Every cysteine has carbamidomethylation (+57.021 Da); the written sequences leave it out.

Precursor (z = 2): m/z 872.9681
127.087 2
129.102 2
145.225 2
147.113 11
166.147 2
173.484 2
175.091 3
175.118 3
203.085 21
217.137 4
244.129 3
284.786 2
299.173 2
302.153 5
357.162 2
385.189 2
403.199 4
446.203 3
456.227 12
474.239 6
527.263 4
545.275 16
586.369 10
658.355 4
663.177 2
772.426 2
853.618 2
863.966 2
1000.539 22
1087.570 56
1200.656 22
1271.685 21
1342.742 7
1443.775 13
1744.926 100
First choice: AMVTAALSGEIDRSPVK
Conf.: firm
Lower-ranked matches: nothing close
Calculated monoisotopic mass: 1743.9189 Da
Mass error: +1.6 ppm
Bond coverage: 9 of 16
Species: Nitrososphaera viennensis
Neutral mass: 1743.922 Da
Stretches of unproven order: A1-M2, G9-D12, R13-V16
Identified fragments: y1 = 147.113, y5 = 586.369, y9 = 1000.539, y10 = 1087.570, y11 = 1200.656, y12 = 1271.685, y13 = 1342.742, y14 = 1443.775, b2 = 203.085, b3 = 302.153, b4 = 403.199, b5 = 474.239, b6 = 545.275, b7 = 658.355, y1-H2O = 129.102, b4-H2O = 385.189, b5-H2O = 456.227, b6-H2O = 527.263, a2 = 175.091, precursor-H2O 2+ = 863.966, precursor = 1744.926, internal-TAA = 244.129

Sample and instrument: Species of origin: Nitrososphaera viennensis EN76. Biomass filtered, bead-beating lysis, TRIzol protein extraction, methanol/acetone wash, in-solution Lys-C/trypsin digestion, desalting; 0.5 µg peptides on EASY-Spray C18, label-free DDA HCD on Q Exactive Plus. Conditions of this sample: strain: EN76; material: cells; treatment: copper limitation (TETA chelator); time: 13 days; extract: TRIzol protein extract. Protease used: trypsin. The instrument used was Q Exactive Plus. Fragment peaks have been charge-reduced to 1+ wherever their charge could be determined.